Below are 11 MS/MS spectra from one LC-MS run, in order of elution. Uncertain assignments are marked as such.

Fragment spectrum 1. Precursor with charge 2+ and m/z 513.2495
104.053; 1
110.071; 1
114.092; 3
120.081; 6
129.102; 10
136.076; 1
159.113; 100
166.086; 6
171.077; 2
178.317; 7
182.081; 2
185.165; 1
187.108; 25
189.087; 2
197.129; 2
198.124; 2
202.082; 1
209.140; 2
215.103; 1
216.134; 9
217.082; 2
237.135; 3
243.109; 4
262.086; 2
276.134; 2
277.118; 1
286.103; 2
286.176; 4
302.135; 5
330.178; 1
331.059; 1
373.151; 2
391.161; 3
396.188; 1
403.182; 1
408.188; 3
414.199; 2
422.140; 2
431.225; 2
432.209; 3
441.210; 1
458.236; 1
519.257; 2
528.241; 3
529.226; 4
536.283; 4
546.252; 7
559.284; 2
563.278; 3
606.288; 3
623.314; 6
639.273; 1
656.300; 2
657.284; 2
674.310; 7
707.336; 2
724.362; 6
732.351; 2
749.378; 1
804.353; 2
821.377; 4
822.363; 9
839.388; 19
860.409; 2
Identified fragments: 166.09 [y1] | 408.19 [y3] | 536.28 [y4] | 623.31 [y5] | 724.36 [y6] | 839.39 [y7] | 187.11 [b2] | 302.14 [b3] | 403.18 [b4] | 732.35 [b7] | 860.41 [b8] | 276.13 [y2-H2O] | 277.12 [y2-NH3] | 391.16 [y3-NH3] | 519.26 [y4-NH3] | 606.29 [y5-NH3] | 707.34 [y6-NH3] | 821.38 [y7-H2O] | 822.36 [y7-NH3] | 159.11 [a2] | 171.08 [int(TS-H2O)] | 189.09 [int(TS)] | 198.12 [int(SK-H2O)] | 215.10 [int(VD)] | 216.13 [int(SK)] | 217.08 [int(DT)] | 243.11 [int(NQ)] | 330.18 [int(SKN)] | 431.23 [int(TSKN)] | 432.21 [int(DTSK)] | 458.24 [int(SKNQ)] | 120.08 [Imm-F]
Suggested sequence: SVDTSKNQF
Match confidence: 99%
Modifications: none
Explained intensity: 73%

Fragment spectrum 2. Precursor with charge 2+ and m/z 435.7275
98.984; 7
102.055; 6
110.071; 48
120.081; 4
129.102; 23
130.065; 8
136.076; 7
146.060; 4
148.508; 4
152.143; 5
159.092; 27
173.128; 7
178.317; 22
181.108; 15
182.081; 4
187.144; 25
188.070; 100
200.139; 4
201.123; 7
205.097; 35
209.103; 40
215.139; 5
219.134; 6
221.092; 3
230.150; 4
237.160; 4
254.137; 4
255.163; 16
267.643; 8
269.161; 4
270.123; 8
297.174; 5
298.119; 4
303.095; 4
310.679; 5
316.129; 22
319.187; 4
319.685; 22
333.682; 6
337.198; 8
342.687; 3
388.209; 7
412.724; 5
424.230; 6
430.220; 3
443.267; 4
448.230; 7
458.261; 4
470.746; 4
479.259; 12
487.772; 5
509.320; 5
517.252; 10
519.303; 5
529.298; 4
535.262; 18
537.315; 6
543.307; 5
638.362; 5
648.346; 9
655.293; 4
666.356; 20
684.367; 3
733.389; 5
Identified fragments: 205.10 [y1] | 733.39 [y6] | 209.10 [b2] | 337.20 [b3] | 424.23 [b4] | 537.32 [b5] | 269.16 [b5++] | 666.36 [b6] | 333.68 [b6++] | 316.13 [y2-H2O] | 319.19 [b3-H2O] | 519.30 [b5-H2O] | 648.35 [b6-H2O] | 181.11 [a2] | 509.32 [a5] | 638.36 [a6] | 458.26 [int(KSLE)] | 102.06 [Imm-E] | 110.07 [Imm-H] | 159.09 [Imm-W]
Suggested sequence: HAKSLEW
Match confidence: 99%
Modifications: none
Explained intensity: 40%

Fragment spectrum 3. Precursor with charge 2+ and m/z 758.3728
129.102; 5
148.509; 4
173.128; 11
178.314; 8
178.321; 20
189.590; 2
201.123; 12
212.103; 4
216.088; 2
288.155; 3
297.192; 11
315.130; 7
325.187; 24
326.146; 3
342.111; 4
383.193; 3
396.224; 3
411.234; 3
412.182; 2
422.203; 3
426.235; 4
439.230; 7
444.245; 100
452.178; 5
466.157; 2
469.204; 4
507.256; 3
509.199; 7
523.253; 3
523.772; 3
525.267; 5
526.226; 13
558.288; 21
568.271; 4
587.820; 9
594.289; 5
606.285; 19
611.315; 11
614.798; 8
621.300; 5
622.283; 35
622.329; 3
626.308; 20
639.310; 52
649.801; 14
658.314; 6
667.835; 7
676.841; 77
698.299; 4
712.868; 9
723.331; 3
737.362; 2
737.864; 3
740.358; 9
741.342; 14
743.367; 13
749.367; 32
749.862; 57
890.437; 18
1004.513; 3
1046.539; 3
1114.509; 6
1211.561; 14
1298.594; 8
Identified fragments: 342.11 [y2] | 626.31 [y4] | 741.34 [y5] | 614.80 [y9++] | 658.31 [y10++] | 201.12 [b2] | 288.16 [b3] | 890.44 [b8] | 1046.54 [b9] | 523.77 [b9++] | 587.82 [b10++] | 667.84 [b11++] | 1114.51 [y8-NH3] | 1211.56 [y9-NH3] | 606.29 [y9-NH3++] | 1298.59 [y10-NH3] | 649.80 [y10-NH3++] | 173.13 [a2] | 749.37 [prec-H2O++] | 749.86 [prec-NH3++]
Suggested sequence: SLSPSFRDRKC(+57.02)Y
Match confidence: 99%
Modifications: carbamidomethylation on C11
Explained intensity: 34%

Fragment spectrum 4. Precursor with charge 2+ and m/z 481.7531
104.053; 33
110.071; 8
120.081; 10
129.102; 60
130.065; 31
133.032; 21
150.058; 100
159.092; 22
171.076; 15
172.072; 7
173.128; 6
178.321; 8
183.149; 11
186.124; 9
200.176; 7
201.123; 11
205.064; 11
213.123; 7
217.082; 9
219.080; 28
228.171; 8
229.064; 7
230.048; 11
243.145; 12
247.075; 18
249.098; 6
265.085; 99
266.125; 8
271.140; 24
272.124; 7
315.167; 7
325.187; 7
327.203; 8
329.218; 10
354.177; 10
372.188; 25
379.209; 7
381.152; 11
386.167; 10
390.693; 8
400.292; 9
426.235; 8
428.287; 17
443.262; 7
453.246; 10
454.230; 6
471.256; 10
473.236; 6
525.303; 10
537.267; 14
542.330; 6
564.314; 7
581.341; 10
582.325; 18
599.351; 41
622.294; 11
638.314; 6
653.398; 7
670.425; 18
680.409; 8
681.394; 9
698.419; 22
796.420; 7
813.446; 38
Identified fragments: 150.06 [y1] | 265.09 [y2] | 228.17 [b2] | 329.22 [b3] | 428.29 [b4] | 542.33 [b5] | 599.35 [b6] | 698.42 [b7] | 813.45 [b8] | 247.08 [y2-H2O] | 525.30 [b5-NH3] | 581.34 [b6-H2O] | 582.33 [b6-NH3] | 680.41 [b7-H2O] | 681.39 [b7-NH3] | 796.42 [b8-NH3] | 200.18 [a2] | 400.29 [a4] | 670.43 [a7] | 473.24 [prec-NH3++] | 172.07 [int(NG)] | 173.13 [int(VT-CO)] | 201.12 [int(VT)] | 271.14 [int(VNG)] | 272.12 [int(GVD)] | 315.17 [int(TVN)] | 372.19 [int(TVNG)] | 386.17 [int(NGVD)] | 104.05 [Imm-M]
Suggested sequence: KVTVNGVDM
Match confidence: 99%
Modifications: none
Explained intensity: 58%

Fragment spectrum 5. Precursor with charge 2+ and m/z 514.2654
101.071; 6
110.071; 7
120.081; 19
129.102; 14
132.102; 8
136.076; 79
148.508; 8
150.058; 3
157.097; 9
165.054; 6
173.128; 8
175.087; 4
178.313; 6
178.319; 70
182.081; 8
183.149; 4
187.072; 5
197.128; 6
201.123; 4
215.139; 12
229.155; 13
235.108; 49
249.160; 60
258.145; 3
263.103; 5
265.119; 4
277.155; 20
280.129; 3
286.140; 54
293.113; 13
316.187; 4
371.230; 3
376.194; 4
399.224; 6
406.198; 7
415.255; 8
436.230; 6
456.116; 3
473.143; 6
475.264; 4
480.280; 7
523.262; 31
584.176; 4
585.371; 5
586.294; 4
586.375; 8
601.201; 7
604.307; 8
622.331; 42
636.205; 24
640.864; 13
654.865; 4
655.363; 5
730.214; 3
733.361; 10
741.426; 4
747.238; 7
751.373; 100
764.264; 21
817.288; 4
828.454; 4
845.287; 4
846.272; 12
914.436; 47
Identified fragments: 436.23 [y3] | 523.26 [y4] | 622.33 [y5] | 751.37 [y6] | 376.19 [y6++] | 914.44 [y7] | 277.16 [b2] | 406.20 [b3] | 733.36 [y6-H2O] | 249.16 [a2] | 265.12 [int(YE-CO)] | 293.11 [int(YE)] | 120.08 [Imm-F] | 136.08 [Imm-Y]
Suggested sequence: IYEVSNRF
Match confidence: 98%
Modifications: none
Explained intensity: 47%

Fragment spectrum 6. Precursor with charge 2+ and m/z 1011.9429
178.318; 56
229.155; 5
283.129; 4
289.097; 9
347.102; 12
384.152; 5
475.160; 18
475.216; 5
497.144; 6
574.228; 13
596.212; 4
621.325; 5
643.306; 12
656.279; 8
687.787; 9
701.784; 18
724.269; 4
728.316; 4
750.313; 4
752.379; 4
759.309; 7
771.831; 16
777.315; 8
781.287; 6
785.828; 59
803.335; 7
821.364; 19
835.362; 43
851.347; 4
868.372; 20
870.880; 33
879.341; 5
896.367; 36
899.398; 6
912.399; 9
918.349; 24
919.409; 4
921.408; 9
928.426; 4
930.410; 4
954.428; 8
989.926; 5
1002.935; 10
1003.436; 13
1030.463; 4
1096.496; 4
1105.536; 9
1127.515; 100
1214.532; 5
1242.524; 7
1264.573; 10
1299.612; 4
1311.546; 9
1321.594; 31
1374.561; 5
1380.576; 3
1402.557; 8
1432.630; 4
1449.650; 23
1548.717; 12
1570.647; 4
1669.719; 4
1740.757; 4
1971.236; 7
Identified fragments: none
Suggested sequence: not identified

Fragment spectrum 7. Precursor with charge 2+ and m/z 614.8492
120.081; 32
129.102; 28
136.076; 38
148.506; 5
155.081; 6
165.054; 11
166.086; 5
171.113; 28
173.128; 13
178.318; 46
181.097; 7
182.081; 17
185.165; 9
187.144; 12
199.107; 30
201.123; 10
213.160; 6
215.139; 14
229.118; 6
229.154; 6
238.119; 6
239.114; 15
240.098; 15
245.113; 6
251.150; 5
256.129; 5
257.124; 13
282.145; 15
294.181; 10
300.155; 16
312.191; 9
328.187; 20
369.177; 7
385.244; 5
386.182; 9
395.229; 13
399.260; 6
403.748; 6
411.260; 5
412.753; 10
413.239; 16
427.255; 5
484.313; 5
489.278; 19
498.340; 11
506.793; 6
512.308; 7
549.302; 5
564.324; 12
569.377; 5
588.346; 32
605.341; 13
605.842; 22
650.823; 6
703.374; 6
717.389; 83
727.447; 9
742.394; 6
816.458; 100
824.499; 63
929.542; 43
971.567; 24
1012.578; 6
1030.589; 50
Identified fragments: 489.28 [y4] | 588.35 [y5] | 717.39 [y6] | 816.46 [y7] | 929.54 [y8] | 1030.59 [y9] | 564.32 [y10++] | 199.11 [b2] | 300.16 [b3] | 413.24 [b4] | 512.31 [b5] | 549.30 [b10++] | 229.12 [y2-NH3] | 1012.58 [y9-H2O] | 506.79 [y9-H2O++] | 181.10 [b2-H2O] | 282.15 [b3-H2O] | 395.23 [b4-H2O] | 171.11 [a2] | 385.24 [a4] | 484.31 [a5] | 605.84 [prec-H2O++] | 185.17 [int(LV-CO)] | 187.14 [int(TL-CO)] | 213.16 [int(LV)] | 215.14 [int(TL)] | 294.18 [int(PTL-H2O)] | 312.19 [int(PTL)] | 328.19 [int(VEV)] | 411.26 [int(PTLV)]
Suggested sequence: TPTLVEVSRNL
Match confidence: 99%
Modifications: none
Explained intensity: 57%

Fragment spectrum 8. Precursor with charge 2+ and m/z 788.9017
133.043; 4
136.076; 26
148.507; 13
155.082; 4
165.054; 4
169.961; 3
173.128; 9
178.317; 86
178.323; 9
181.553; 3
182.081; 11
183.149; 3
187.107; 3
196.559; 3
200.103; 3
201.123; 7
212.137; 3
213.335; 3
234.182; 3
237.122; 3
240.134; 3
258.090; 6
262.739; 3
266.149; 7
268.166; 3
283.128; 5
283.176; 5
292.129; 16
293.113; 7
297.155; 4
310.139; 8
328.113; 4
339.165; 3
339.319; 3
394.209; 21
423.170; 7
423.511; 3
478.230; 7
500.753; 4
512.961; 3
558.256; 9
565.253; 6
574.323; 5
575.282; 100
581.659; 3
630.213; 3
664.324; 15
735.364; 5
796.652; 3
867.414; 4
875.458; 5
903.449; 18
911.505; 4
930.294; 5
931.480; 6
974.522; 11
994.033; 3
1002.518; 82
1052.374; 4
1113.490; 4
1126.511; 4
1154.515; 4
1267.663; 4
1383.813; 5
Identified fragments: 182.08 [y1] | 310.14 [y2] | 478.23 [y4] | 575.28 [y5] | 155.08 [b2] | 268.17 [b3] | 903.45 [b9] | 1002.52 [b10] | 1267.66 [b13] | 292.13 [y2-H2O] | 293.11 [y2-NH3] | 558.26 [y5-NH3] | 875.46 [a9] | 974.52 [a10] | 200.10 [int(AQ)] | 258.09 [int(PC(+57.02))] | 266.15 [int(PPA)] | 297.16 [int(PAQ)] | 394.21 [int(PPAQ)] | 565.25 [int(PC(+57.02)HGL)] | 664.32 [int(PC(+57.02)HGLV)] | 133.04 [Imm-C(cam)] | 136.08 [Imm-Y]
Suggested sequence: GPLAPC(+57.02)HGLVPPAQY
Match confidence: 99%
Modifications: carbamidomethylation on C6
Explained intensity: 59%

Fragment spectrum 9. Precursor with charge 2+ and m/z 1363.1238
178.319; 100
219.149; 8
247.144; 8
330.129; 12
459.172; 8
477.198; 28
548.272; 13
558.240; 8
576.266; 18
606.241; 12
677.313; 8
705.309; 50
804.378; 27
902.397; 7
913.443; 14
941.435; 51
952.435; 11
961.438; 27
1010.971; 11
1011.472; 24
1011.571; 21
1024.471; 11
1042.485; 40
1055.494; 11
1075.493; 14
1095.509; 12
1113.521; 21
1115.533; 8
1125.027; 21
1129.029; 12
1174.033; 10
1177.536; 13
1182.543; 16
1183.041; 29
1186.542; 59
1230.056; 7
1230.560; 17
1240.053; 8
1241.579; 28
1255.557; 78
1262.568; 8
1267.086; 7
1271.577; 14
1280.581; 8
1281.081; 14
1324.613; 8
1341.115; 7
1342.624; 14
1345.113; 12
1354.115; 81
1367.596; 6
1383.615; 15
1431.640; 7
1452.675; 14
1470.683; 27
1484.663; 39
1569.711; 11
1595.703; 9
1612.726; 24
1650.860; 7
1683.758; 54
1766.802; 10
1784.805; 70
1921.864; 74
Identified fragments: 1255.56 [y10] | 1383.62 [y11] | 1484.66 [y12] | 1612.73 [y13] | 1683.76 [y14] | 1784.81 [y15] | 1921.86 [y16] | 961.44 [y16++] | 1010.97 [y17++] | 1075.49 [y18++] | 1125.03 [y19++] | 1182.54 [y20++] | 1240.05 [y21++] | 247.14 [b2] | 477.20 [b4] | 576.27 [b5] | 705.31 [b6] | 804.38 [b7] | 941.44 [b8] | 1042.49 [b9] | 1113.52 [b10] | 1241.58 [b11] | 1342.62 [b12] | 1470.68 [b13] | 1055.49 [b18++] | 1129.03 [b19++] | 1186.54 [b20++] | 1230.06 [b21++] | 1280.58 [b22++] | 1595.70 [y13-NH3] | 1766.80 [y15-H2O] | 952.44 [y16-H2O++] | 1174.03 [y20-NH3++] | 1281.08 [y22-NH3++] | 1024.47 [b9-H2O] | 1095.51 [b10-H2O] | 1324.61 [b12-H2O] | 1452.68 [b13-H2O] | 1177.54 [b20-H2O++] | 1271.58 [b22-H2O++] | 219.15 [a2] | 548.27 [a5] | 677.31 [a6] | 913.44 [a8] | 1354.12 [prec-H2O++] | 330.13 [int(VDD)] | 459.17 [int(DDVE)] | 1011.47 [y17++ isotope] | 1183.04 [y20++ isotope] | 1230.56 [b21++ isotope]
Suggested sequence: FVDDVEVHTAQTQPREEQFN(+0.98)STF
Match confidence: 99%
Modifications: deamidation on N20
Explained intensity: 84%

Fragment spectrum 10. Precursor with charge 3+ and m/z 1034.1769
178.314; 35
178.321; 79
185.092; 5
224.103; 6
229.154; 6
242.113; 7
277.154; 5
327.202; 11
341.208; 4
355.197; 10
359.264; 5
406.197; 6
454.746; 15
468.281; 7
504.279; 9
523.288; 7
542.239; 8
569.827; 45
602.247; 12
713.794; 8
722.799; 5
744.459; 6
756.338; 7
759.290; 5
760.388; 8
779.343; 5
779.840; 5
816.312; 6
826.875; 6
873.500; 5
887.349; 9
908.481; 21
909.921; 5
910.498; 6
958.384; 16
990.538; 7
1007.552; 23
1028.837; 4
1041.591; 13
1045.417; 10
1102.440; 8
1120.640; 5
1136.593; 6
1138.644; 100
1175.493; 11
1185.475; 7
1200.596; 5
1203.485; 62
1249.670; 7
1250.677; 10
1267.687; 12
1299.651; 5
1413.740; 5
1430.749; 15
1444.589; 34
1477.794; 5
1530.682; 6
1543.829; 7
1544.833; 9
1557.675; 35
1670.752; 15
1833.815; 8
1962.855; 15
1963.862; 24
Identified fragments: 359.26 [y3] | 744.46 [y6] | 873.50 [y7] | 1041.59 [y9] | 1138.64 [y10] | 569.83 [y10++] | 1267.69 [y11] | 1430.75 [y12] | 1543.83 [y13] | 542.24 [b4] | 759.29 [b6] | 816.31 [b7] | 887.35 [b8] | 958.38 [b9] | 1045.42 [b10] | 1102.44 [b11] | 1203.49 [b12] | 602.25 [b12++] | 1444.59 [b15] | 722.80 [b15++] | 1557.68 [b16] | 779.34 [b16++] | 1670.75 [b17] | 1833.82 [b18] | 1962.86 [b19] | 1120.64 [y10-H2O] | 1249.67 [y11-H2O] | 1185.48 [b12-H2O] | 713.79 [b15-H2O++] | 826.88 [b17-H2O++] | 1175.49 [a12] | 185.09 [int(PS)] | 224.10 [int(PSG-H2O)] | 242.11 [int(PSG)] | 277.15 [int(LY)] | 355.20 [int(PSGI)] | 406.20 [int(LYE)] | 468.28 [int(PSGIL)] | 523.29 [int(PPAEK)] | 779.84 [b16++ isotope] | 1250.68 [y11-H2O isotope] | 1544.83 [y13 isotope] | 1963.86 [b19 isotope]
Suggested sequence: C(+39.99)RELGC(+57.02)GAASGTPSGILYEPPAEKEQKVL
Match confidence: 70%
Other contenders: something unlisted 30%

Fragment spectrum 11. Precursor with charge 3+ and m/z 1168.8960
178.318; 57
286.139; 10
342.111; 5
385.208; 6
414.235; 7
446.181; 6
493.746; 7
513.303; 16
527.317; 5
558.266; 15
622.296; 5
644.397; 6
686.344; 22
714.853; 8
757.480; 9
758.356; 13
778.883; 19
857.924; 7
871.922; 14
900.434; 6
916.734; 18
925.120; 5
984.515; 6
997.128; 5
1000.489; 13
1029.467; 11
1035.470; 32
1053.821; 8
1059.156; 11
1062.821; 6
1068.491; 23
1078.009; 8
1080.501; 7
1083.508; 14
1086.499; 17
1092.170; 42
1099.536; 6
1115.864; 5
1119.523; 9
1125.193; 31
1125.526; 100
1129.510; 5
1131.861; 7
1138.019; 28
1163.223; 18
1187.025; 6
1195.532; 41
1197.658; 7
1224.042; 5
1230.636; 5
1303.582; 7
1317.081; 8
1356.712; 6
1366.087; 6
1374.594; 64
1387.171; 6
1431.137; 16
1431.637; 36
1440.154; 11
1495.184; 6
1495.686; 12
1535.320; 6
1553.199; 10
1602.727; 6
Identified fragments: 644.40 [y6] | 757.48 [y7] | 1230.64 [y11] | 446.18 [b3] | 493.75 [b8++] | 558.27 [b9++] | 622.30 [b10++] | 686.34 [b11++] | 714.85 [b12++] | 778.88 [b13++] | 871.92 [b14++] | 900.43 [b15++] | 1000.49 [b17++] | 1080.50 [b18++] | 1138.02 [b19++] | 1195.53 [b20++] | 1224.04 [b21++] | 1317.08 [b22++] | 1374.59 [b23++] | 1431.14 [b24++] | 1495.18 [b25++] | 1129.51 [b19-NH3++] | 1187.03 [b20-NH3++] | 1366.09 [b23-NH3++] | 1163.22 [prec-NH3+++] | 286.14 [int(DVA)] | 385.21 [int(DVAV)] | 414.24 [int(KDVA)] | 1431.64 [b24++ isotope] | 1495.69 [b25++ isotope]
Suggested sequence: RC(+57.02)EGRVEVEQKGQWGTVC(+57.02)DDGWDIKDVAVL
Match confidence: 99%
Modifications: carbamidomethylation on C2 and carbamidomethylation on C18
Explained intensity: 44%

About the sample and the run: Sample organism: Homo sapiens. Recorded for this sample: method: Orbitrap Fusion Lumos, chymotrypsin digest, EThcD. Protease used: chymotrypsin. Fragmentation type: HCD.